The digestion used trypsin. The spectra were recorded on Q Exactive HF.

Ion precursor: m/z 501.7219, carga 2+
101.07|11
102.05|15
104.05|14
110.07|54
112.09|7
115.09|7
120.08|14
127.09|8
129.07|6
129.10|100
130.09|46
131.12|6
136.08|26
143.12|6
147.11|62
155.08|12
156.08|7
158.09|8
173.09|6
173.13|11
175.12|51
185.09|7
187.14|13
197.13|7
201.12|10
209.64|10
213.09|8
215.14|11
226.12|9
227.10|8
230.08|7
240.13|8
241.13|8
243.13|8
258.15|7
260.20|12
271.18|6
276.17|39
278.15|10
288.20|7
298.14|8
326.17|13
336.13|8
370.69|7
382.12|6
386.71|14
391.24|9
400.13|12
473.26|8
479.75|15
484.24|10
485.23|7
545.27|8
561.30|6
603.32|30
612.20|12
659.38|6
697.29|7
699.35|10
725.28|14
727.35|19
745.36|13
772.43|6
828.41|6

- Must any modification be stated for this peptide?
  Yes, specifically oxidation on M1.

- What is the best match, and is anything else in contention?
  M(+15.99)DHPDLMK
Est. probability: 0.99

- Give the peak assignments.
  imm(M) = 104.05, imm(H) = 110.07, y1-H2O = 129.10, y1-NH3 = 130.09, y1 = 147.11, y2 = 278.15, internal PDL = 326.17, b3-CH4SO = 336.13, y6++ = 370.69, b3-H2O = 382.12, y3 = 391.24, b3 = 400.13, y5 = 603.32, b5 = 612.20, a6 = 697.29, b6 = 725.28

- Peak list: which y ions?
  y1, y2, y3, y5 and y6.

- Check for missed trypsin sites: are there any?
  None present.